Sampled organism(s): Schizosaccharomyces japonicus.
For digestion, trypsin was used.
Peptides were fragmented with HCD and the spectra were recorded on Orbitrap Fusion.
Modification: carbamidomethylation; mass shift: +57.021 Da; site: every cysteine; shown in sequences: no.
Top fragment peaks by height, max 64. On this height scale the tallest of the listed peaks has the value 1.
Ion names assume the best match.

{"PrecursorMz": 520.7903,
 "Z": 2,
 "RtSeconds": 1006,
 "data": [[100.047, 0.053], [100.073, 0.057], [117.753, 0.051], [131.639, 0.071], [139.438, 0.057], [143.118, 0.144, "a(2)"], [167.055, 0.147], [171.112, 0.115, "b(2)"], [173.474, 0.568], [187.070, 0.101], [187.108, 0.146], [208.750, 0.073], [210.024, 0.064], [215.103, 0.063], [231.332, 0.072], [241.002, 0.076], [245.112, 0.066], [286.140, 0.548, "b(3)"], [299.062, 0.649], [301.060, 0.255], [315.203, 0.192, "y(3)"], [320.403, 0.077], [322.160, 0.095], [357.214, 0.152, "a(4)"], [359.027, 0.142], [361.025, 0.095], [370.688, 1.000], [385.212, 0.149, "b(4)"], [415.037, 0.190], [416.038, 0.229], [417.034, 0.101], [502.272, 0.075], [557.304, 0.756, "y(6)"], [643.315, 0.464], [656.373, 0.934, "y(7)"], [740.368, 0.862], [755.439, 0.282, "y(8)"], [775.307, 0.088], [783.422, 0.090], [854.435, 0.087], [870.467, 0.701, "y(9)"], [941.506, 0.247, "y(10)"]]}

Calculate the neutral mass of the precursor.
M = (m/z − 1.00728) × 2 = 1039.566 Da.

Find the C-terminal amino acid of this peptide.
Lysine [K].

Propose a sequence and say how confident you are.
VADVVGANPAK
Posterior probability: 99%